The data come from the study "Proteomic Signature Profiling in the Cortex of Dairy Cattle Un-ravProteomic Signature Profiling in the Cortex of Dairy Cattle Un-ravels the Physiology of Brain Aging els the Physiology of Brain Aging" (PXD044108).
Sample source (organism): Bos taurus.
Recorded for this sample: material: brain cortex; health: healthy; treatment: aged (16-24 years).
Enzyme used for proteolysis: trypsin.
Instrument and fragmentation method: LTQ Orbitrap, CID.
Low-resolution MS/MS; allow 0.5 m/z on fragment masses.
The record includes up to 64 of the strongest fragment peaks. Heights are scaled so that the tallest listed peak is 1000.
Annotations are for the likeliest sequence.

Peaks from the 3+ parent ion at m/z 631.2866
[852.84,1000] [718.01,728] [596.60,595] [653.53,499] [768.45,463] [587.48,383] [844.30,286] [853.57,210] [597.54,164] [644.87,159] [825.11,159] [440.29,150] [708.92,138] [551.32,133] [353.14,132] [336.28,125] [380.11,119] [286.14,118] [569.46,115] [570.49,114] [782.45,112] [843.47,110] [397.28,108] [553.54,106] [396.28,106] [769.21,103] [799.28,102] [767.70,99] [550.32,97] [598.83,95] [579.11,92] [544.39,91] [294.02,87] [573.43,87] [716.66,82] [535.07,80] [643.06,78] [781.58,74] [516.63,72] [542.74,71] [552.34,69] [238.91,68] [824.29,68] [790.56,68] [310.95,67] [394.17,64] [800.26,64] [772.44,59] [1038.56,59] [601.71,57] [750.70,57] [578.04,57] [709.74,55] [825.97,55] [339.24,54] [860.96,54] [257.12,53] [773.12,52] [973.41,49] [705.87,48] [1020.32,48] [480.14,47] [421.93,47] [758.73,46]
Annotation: 257.12: y4++; 336.28: y6++ +TG; 553.54: y10++; 596.60: y11++ +S; 653.53: y12++ +I; 718.01: y13++ +E; 768.45: y14++ +T; 825.11: y15++ +L; 550.32: y15+++; 587.48: b5; 758.73: b14++; 708.92: y13-H2O++; 339.24: b3-H2O; 440.29: b4-H2O; 544.39: y10-H2O++ or y15-H2O+++
Assignment: ENLTEISSESMTGHDNK - 99%
Chemical formula: C75H122N22O33S
Mass error: +6.0 ppm
Bond coverage: 9 of 16
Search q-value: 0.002
Source protein: Reticulon (RTN4, F1N405)
Organism: Bos taurus
Observed mass: 1890.838 Da
Stretches of unproven order: E1-N2, S8-M11, T12-G13, D15-K17